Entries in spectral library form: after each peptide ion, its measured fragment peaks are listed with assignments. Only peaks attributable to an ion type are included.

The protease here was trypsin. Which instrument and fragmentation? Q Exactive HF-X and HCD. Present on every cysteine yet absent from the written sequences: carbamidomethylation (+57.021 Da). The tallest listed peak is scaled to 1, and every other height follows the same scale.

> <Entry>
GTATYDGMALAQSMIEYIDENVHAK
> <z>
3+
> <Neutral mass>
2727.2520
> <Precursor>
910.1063
               m/e Relative intensity         annotation
========================================================
           104.054               0.27              imm M
           131.083               0.17                 a2
           136.078               0.53              imm Y
           141.067               0.35             b2-H2O
           145.099               0.21     internal TA-CO
           159.078               0.33                 b2
           173.095               0.24        internal TA
           200.105               0.13        internal AQ
           212.106               0.74             b3-H2O
           218.153               0.18                 y2
           260.109               0.14       internal GMA
           287.139               0.17       internal AQS
           313.154               0.47             b4-H2O
           331.165               0.50                 b4
           355.213               0.48                 y3
           375.137               0.27      internal DGMA
           476.222               0.31             b5-H2O
           568.326               0.26                 y5
           591.248               0.22             b6-H2O
           697.371               0.35                 y6
           812.400               0.93                 y7
           838.903               0.16              y14^2
           850.349               0.16             b9-H2O
           874.427               0.18              y15^2
           925.482               0.59                 y8
           930.971               0.19              y16^2
           963.434               0.21            b10-H2O
           966.494               0.30              y17^2
          1060.512               0.16              y19^2
          1088.545               0.87                 y9
          1199.575               0.17              y21^2
          1217.600               1.00                y10
          1461.723               0.32                y12
          1548.734               0.45                y13
          1747.830               0.24                y15
Conf.: confident